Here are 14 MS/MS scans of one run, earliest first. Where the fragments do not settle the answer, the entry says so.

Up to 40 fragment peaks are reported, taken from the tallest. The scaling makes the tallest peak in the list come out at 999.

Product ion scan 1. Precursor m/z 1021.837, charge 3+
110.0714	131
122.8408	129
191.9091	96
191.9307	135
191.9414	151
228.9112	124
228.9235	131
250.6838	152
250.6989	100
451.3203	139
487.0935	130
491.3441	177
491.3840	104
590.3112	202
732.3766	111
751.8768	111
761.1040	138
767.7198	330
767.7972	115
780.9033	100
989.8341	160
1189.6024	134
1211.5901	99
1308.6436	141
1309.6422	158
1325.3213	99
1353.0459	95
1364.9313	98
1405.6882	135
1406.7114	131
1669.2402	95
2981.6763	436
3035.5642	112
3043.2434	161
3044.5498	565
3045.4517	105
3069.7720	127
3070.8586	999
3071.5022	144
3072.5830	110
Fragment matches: 451.3203 [y1]; 590.3112 [b3-H3PO4]; 732.3766 [b11-H3PO4 2+]; 751.8768 [y11 2+]; 780.9033 [b12-H3PO4 2+]; 1211.5901 [y8]; 1308.6436 [y9]; 1309.6422 [y9 iso1]; 1405.6882 [y10]
Ranking:
  [TMTpro]-ESS[Phospho]PPREEAPPPPPPTEDSC[Carbamidomethyl]AK[TMTpro] (leaning, 70%)
  [TMTpro]-ES[Phospho]SPPREEAPPPPPPTEDSC[Carbamidomethyl]AK[TMTpro] (doubtful, 15%)
The site of the modification is ambiguous.
Observed mass: 3062.489 Da

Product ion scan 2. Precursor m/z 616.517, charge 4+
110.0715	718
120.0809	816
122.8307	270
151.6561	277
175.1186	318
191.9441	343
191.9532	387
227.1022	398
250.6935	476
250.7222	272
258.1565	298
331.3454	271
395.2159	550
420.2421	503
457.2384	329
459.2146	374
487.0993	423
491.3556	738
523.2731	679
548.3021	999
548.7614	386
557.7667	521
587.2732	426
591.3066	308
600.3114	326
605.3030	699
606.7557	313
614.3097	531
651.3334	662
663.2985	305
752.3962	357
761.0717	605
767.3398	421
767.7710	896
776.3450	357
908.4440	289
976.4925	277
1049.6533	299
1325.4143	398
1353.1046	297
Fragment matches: 110.0715 [H immonium]; 120.0809 [F immonium]; 175.1186 [y1]; 258.1565 [y2-CH4SO]; 395.2159 [y3-CH4SO]; 420.2421 [b1]; 459.2146 [y3]; 523.2731 [y4-CH4SO]; 548.3021 [b2]; 587.2732 [y4]; 606.7557 [b8-H3PO4 2+]; 651.3334 [y5-CH4SO]; 663.2985 [b9-H3PO4 2+]; 752.3962 [b4]; 776.3450 [b11-H3PO4 2+]; 908.4440 [b6-H3PO4]; 976.4925 [y8-CH4SO]
Ranking:
  [TMTpro]-DQFGSS[Phospho]HS[Phospho]LPEVQQHM[Oxidation]R (leaning, 65%)
  [TMTpro]-DQFGS[Phospho]SHS[Phospho]LPEVQQHM[Oxidation]R (doubtful, 30%)
The site of the modification is ambiguous.
Observed mass: 2462.039 Da

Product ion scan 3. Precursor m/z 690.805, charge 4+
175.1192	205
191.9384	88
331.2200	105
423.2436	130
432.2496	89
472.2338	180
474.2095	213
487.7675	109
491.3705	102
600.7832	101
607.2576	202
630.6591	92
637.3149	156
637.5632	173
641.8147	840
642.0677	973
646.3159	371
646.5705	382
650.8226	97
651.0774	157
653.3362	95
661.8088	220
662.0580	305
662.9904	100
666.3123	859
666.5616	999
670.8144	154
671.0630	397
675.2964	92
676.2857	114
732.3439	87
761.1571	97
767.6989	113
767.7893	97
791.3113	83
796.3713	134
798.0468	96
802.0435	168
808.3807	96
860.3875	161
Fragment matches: 175.1192 [y1]; 331.2200 [b3 2+]; 423.2436 [b5-H3PO4 2+]; 472.2338 [b5 2+]; 474.2095 [y8-H3PO4 2+]; 487.7675 [b6-H3PO4 2+]; 600.7832 [b7 2+]; 607.2576 [y5]; 662.9904 [b14 3+]; 666.3123 [prec-H3PO4 4+]; 666.5616 [prec-H3PO4 4+ iso1]; 675.2964 [y12-H3PO4 2+]; 676.2857 [y6-H3PO4]; 791.3113 [y7-H3PO4]; 860.3875 [y15-H3PO4 2+]
Ranking:
  [TMTpro]-LSRS[Phospho]DEQLSSLDRDS[Phospho]GQC[Carbamidomethyl]SR (tentative, 60%)
  [TMTpro]-LS[Phospho]RSDEQLSSLDRDS[Phospho]GQC[Carbamidomethyl]SR (doubtful, 25%)
  [TMTpro]-LSRS[Phospho]DEQLSSLDRDSGQC[Carbamidomethyl]S[Phospho]R (doubtful, 10%)
The site of the modification is ambiguous.
Observed mass: 2759.191 Da

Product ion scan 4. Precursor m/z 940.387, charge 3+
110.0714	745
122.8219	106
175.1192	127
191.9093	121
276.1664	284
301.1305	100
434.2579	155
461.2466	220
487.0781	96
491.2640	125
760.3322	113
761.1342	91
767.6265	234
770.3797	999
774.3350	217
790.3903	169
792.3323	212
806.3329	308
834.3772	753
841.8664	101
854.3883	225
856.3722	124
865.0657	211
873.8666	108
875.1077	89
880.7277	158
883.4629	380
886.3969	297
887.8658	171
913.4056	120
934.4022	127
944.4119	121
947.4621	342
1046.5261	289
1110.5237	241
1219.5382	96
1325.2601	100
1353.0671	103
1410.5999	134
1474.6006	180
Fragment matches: 110.0714 [H immonium]; 175.1192 [y1]; 276.1664 [y2]; 301.1305 [int(HY)]; 434.2579 [b1]; 461.2466 [y4]; 770.3797 [y7-CH4SO]; 790.3903 [b5-CH4SO]; 806.3329 [b12-H3PO4 2+]; 834.3772 [y7]; 854.3883 [b5]; 883.4629 [y8-CH4SO]; 887.8658 [b13-H3PO4 2+]; 944.4119 [b14-H3PO4 2+]; 947.4621 [y8]; 1046.5261 [y9-CH4SO]; 1110.5237 [y9]; 1474.6006 [b11-H3PO4]
Ranking:
  [TMTpro]-EM[Oxidation]GTDGYSDS[Phospho]EHYLPM[Oxidation]EGQTR (tentative, 45%)
  [TMTpro]-EM[Oxidation]GTDGYS[Phospho]DSEHYLPM[Oxidation]EGQTR (tentative, 45%)
The site of the modification is ambiguous.
Observed mass: 2818.139 Da

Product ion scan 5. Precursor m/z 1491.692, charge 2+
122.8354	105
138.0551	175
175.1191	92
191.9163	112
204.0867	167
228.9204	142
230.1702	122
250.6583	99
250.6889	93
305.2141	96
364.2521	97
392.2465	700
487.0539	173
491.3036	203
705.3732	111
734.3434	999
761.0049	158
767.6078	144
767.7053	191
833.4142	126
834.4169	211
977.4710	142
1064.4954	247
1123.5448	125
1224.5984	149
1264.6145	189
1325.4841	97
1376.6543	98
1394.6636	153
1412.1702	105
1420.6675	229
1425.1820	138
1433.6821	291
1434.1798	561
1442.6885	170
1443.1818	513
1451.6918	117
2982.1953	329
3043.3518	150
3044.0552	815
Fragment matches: 175.1191 [y1]; 305.2141 [cleaved tag]; 364.2521 [a1]; 392.2465 [b1]; 705.3732 [b4]; 734.3434 [y8]; 833.4142 [y9]; 834.4169 [b5]; 977.4710 [y11]; 1064.4954 [y12]; 1123.5448 [b8]; 1224.5984 [b9]; 1264.6145 [y14]; 1394.6636 [b11-H3PO4]; 1442.6885 [prec-H3PO4 2+]; 1443.1818 [prec-H3PO4 2+ iso1]
Ranking:
  [TMTpro]-SPSEESTTTTS[Phospho]PESISGSVPSSGSSGR (leaning, 75%)
  [TMTpro]-SPSEESTTTT[Phospho]SPESISGSVPSSGSSGR (doubtful, 10%)
The site of the modification is ambiguous.
Observed mass: 2981.369 Da

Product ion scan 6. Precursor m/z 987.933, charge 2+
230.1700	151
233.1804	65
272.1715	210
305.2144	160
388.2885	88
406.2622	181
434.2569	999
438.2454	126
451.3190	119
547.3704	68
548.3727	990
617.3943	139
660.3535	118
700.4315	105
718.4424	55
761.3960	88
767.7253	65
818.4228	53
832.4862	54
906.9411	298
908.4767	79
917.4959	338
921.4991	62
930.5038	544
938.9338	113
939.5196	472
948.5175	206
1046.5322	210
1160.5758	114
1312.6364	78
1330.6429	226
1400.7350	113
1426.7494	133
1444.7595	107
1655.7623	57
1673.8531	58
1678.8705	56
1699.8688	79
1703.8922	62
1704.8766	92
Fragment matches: 272.1715 [y2]; 305.2144 [cleaved tag]; 406.2622 [a1]; 434.2569 [b1]; 438.2454 [y4-H3PO4]; 938.9338 [prec-H3PO4 2+]
Ranking:
  [TMTpro]-EMDM[Oxidation]SPEEVAPS[Phospho]PR (tentative, 45%)
  [TMTpro]-EM[Oxidation]DMSPEEVAPS[Phospho]PR (doubtful, 10%)
The site of the modification is ambiguous.
Observed mass: 1973.851 Da

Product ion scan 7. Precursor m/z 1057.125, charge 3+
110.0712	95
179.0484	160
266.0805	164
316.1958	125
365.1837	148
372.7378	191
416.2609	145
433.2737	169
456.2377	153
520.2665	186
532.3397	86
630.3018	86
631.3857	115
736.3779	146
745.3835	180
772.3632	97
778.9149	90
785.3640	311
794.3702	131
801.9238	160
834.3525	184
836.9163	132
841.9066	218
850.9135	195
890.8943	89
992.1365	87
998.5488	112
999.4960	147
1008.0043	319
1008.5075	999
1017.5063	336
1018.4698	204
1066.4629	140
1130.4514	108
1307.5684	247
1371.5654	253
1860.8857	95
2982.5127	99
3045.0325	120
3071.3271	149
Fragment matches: 110.0712 [H immonium]; 179.0484 [y1]; 266.0805 [y2]; 316.1958 [b3-H3PO4 2+]; 365.1837 [b3 2+]; 372.7378 [b4-H3PO4 2+]; 456.2377 [b5-H3PO4 2+]; 520.2665 [b6-H3PO4 2+]; 631.3857 [b3-H3PO4]; 794.3702 [b12-H3PO4 2+]; 834.3525 [b12-H2O 2+]; 850.9135 [b13-H3PO4 2+]; 890.8943 [b13-H2O 2+]; 1066.4629 [y10-CH4SO]; 1130.4514 [y10]; 1307.5684 [y13-CH4SO]; 1371.5654 [y13]
Ranking:
  [TMTpro]-S[Phospho]RTLS[Phospho]QSSESGTLPSGPPGHTM[Oxidation]EVSC[Carbamidomethyl] (tentative, 55%)
  [TMTpro]-SRT[Phospho]LS[Phospho]QSSESGTLPSGPPGHTM[Oxidation]EVSC[Carbamidomethyl] (doubtful, 25%)
The site of the modification is ambiguous.
Observed mass: 3168.353 Da

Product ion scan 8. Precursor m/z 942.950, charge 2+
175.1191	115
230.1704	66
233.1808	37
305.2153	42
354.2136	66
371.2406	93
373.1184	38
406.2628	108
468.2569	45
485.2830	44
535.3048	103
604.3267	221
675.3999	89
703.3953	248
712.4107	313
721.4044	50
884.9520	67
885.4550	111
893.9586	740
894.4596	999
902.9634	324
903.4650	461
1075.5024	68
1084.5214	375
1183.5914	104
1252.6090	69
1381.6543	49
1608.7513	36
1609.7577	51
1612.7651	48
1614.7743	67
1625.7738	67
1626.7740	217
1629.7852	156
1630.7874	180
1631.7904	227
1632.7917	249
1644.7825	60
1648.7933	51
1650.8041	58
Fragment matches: 175.1191 [y1]; 305.2153 [cleaved tag]; 354.2136 [y3-NH3]; 371.2406 [y3]; 373.1184 [int(PC[Carbamidomethyl]D)]; 406.2628 [b1]; 468.2569 [y4-NH3]; 485.2830 [y4]; 535.3048 [b2]; 604.3267 [b3-H3PO4]; 703.3953 [b4-H3PO4]; 712.4107 [y6]; 893.9586 [prec-H3PO4 2+]; 894.4596 [prec-H3PO4 2+ iso1]; 1075.5024 [b7-H3PO4]; 1084.5214 [y9]; 1183.5914 [y10]; 1252.6090 [y11-H3PO4]; 1381.6543 [y12-H3PO4]
Ranking:
  [TMTpro]-TES[Phospho]VPC[Carbamidomethyl]DINNPVR (confident, 99%)
Calculated monoisotopic mass: 1883.8773 Da; Observed mass: 1883.885 Da

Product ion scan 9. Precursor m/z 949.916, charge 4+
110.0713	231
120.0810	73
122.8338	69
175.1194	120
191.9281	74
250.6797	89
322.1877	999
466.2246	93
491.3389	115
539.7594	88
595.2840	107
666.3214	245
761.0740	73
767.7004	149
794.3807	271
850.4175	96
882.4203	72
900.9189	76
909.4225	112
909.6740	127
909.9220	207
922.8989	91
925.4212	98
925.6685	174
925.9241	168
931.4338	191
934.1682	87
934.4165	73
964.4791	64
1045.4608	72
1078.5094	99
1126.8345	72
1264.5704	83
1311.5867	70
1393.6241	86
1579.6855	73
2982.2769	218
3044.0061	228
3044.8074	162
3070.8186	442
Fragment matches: 110.0713 [H immonium]; 120.0810 [F immonium]; 175.1194 [y1]; 322.1877 [y2]; 466.2246 [y8 2+]; 539.7594 [y9 2+]; 595.2840 [y5]; 666.3214 [y6]; 794.3807 [y7]; 882.4203 [b13-H3PO4 2+]; 922.8989 [b13-NH3 2+]; 925.4212 [prec-H3PO4 4+]; 925.6685 [prec-H3PO4 4+ iso1]; 925.9241 [prec-H3PO4 4+ iso2]; 931.4338 [y8]; 1045.4608 [b15 2+]; 1078.5094 [y9]; 1264.5704 [y11]; 1393.6241 [y12]; 1579.6855 [y14]
Ranking:
  [TMTpro]-T[Phospho]M[Oxidation]TNERPEENTSAIDGAGEEADFHQASADFR (tentative, 50%)
  [TMTpro]-TM[Oxidation]T[Phospho]NERPEENTSAIDGAGEEADFHQASADFR (doubtful, 15%)
  [TMTpro]-TM[Oxidation]TNERPEENTS[Phospho]AIDGAGEEADFHQASADFR (doubtful, 15%)
  [TMTpro]-TM[Oxidation]TNERPEENT[Phospho]SAIDGAGEEADFHQASADFR (doubtful, 10%)
The site of the modification is ambiguous.
Observed mass: 3795.635 Da

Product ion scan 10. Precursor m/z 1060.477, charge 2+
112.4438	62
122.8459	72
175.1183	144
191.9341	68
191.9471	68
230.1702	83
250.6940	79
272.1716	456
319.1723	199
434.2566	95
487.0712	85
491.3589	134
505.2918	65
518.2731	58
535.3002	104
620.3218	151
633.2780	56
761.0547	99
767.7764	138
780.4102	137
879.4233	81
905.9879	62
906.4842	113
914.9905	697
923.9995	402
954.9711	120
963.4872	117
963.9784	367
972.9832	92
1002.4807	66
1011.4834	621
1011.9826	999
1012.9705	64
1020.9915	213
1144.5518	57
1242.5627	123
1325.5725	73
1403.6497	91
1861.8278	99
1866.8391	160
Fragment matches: 175.1183 [y1]; 272.1716 [y2]; 434.2566 [b1]; 505.2918 [b2]; 535.3002 [y5-H3PO4]; 620.3218 [b3]; 633.2780 [y5]; 780.4102 [y8-H3PO4]; 879.4233 [b5]; 1011.4834 [prec-H3PO4 2+]; 1011.9826 [prec-H3PO4 2+ iso1]; 1242.5627 [b8]
Ranking:
  [TMTpro]-EADC[Carbamidomethyl]VFTDASSPPS[Phospho]PR (confident, 98%)
Calculated monoisotopic mass: 2118.9254 Da; Observed mass: 2118.939 Da

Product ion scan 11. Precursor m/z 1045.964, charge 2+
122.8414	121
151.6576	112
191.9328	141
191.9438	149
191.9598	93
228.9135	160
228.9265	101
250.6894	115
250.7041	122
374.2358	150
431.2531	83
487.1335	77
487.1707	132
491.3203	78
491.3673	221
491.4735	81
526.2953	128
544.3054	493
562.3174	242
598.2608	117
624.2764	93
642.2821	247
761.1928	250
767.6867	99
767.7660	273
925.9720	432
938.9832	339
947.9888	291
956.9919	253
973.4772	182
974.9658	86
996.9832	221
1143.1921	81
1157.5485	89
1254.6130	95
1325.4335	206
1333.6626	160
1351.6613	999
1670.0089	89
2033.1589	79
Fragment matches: 642.2821 [b3-H3PO4]; 973.4772 [y8]; 996.9832 [prec-H3PO4 2+]; 1157.5485 [y10]; 1254.6130 [y11]; 1333.6626 [y12-H2O]; 1351.6613 [y12]
Ranking:
  [TMTpro]-S[Phospho]TS[Phospho]PPPSPEVWAESR (fairly confident, 85%)
Calculated monoisotopic mass: 2089.9084 Da; Observed mass: 2089.913 Da

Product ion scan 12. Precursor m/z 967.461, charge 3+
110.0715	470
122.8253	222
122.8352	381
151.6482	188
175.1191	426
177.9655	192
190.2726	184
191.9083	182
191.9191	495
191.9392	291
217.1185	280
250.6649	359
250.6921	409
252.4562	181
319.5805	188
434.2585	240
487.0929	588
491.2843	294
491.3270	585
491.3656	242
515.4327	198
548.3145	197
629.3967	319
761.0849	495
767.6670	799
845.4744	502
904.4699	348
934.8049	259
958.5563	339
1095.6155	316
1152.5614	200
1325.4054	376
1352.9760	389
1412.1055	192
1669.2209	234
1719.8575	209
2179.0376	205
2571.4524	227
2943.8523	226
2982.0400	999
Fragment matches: 110.0715 [H immonium]; 175.1191 [y1]; 434.2585 [b1]; 548.3145 [y9 2+]; 629.3967 [y5]; 845.4744 [y7]; 934.8049 [prec-H3PO4 3+]; 958.5563 [y8]; 1095.6155 [y9]
Ranking:
  [TMTpro]-EPS[Phospho]SSSLC[Carbamidomethyl]SIDEEHLTDIEIVR (doubtful, 30%)
  [TMTpro]-EPSSS[Phospho]SLC[Carbamidomethyl]SIDEEHLTDIEIVR (doubtful, 25%)
  [TMTpro]-EPSS[Phospho]SSLC[Carbamidomethyl]SIDEEHLTDIEIVR (doubtful, 20%)
  [TMTpro]-EPSSSS[Phospho]LC[Carbamidomethyl]SIDEEHLTDIEIVR (doubtful, 10%)
The site of the modification is ambiguous.
Observed mass: 2899.361 Da

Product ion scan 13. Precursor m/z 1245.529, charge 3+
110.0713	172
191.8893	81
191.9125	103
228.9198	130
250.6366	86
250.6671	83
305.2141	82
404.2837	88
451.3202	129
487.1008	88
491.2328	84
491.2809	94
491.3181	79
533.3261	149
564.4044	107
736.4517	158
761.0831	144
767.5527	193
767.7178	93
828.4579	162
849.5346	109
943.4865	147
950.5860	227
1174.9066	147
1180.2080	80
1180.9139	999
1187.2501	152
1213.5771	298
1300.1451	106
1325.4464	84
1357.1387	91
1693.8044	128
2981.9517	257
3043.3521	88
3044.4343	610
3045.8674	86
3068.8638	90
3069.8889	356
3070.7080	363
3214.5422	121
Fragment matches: 110.0713 [H immonium]; 305.2141 [cleaved tag]; 404.2837 [b1]; 451.3202 [y1]; 564.4044 [y2]; 736.4517 [y4]; 849.5346 [y5]; 950.5860 [y6]
Ranking:
  [TMTpro]-VT[Phospho]ETEDDS[Phospho]DSDSDDDEDDVHVTIGDIK[TMTpro] (doubtful, 10%)
  [TMTpro]-VTET[Phospho]EDDS[Phospho]DSDSDDDEDDVHVTIGDIK[TMTpro] (doubtful, 10%)
  [TMTpro]-VT[Phospho]ETEDDSDS[Phospho]DSDDDEDDVHVTIGDIK[TMTpro] (doubtful, 5%)
  [TMTpro]-VT[Phospho]ETEDDSDSDS[Phospho]DDDEDDVHVTIGDIK[TMTpro] (doubtful, 5%)
The site of the modification is ambiguous.
Observed mass: 3733.565 Da

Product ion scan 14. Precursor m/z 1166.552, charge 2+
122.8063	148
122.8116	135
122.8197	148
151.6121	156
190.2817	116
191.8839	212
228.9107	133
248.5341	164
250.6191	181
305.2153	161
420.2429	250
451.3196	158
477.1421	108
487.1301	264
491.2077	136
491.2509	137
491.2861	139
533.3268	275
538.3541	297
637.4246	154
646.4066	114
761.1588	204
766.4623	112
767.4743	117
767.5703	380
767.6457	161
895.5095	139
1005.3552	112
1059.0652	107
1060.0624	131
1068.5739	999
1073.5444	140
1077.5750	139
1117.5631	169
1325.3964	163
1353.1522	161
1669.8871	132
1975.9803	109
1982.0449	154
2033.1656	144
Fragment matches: 305.2153 [cleaved tag]; 420.2429 [b1]; 451.3196 [y1]; 533.3268 [b2]; 538.3541 [y2]; 637.4246 [y3]; 646.4066 [b3]; 766.4623 [y4]; 895.5095 [y5]; 1073.5444 [b7-H3PO4]; 1117.5631 [prec-H3PO4 2+]
Ranking:
  [TMTpro]-DLLS[Phospho]NEDS[Phospho]VEEVSK[TMTpro] (confident, 99%)
Calculated monoisotopic mass: 2331.0781 Da; Observed mass: 2331.089 Da

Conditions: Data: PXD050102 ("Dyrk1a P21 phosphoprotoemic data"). Sample species: Mus musculus. Experimental condition: material: whole brain; time: postnatal day 21; extract: phosphopeptide immunoaffinity enrichment. Digestion: trypsin. Instrument: Orbitrap Fusion (fragmentation by HCD).